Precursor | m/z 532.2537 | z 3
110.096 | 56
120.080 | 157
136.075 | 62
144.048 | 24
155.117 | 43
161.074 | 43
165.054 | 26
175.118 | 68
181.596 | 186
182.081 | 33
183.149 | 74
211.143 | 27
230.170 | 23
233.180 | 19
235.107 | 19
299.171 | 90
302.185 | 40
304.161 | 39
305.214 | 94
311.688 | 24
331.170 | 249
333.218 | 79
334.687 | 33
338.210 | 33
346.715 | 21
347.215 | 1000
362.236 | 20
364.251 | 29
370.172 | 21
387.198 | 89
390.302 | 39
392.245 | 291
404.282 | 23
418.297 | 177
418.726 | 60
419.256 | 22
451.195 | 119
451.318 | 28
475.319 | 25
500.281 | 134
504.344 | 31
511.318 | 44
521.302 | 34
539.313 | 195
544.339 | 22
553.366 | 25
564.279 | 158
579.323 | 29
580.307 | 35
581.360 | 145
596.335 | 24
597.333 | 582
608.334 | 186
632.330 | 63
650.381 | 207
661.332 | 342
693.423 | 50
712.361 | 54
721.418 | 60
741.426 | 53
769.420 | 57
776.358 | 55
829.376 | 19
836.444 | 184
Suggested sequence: (tmtpro)-SFS(ph)LDPLM(ox)ER
Conf.: 99%
Chemical formula: C60[13C]7H109N14[15N]2O24PS
Error: -2.6 ppm
Backbone bonds with an ion: 8 of 9
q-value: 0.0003
From protein: Tensin-2 (Tns2, Q8CGB6)
Protein positions: 118-127
Observed mass: 1593.739 Da
Fragment matches: 120.080 [Imm-F] | 175.118 [y1] | 299.171 [y5-CH4SO^2] | 304.161 [y2] | 305.214 [cleaved tag] | 331.170 [y5^2] | 364.251 [a1] | 387.198 [y3-CH4SO] | 392.245 [b1] | 451.195 [y3] | 500.281 [y4-CH4SO] | 511.318 [a2] | 521.302 [b2-H2O] | 539.313 [b2] | 564.279 [y4] | 597.333 [y5-CH4SO] | 608.334 [b3-H3PO4] | 661.332 [y5] | 712.361 [y6-CH4SO] | 721.418 [b4-H3PO4] | 776.358 [y6] | 836.444 [b5-H3PO4]

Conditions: Organism(s): Mus musculus. Sample conditions: strain: Collaborative Cross strains (mixed in multiplex); material: heart; treatment: fasted 6 hours; extract: Fe-NTA phosphopeptide enrichment; multiplexed samples: male and female mice of 58 Collaborative Cross strains plus pooled reference. For digestion, trypsin was used. The fragments were produced by HCD.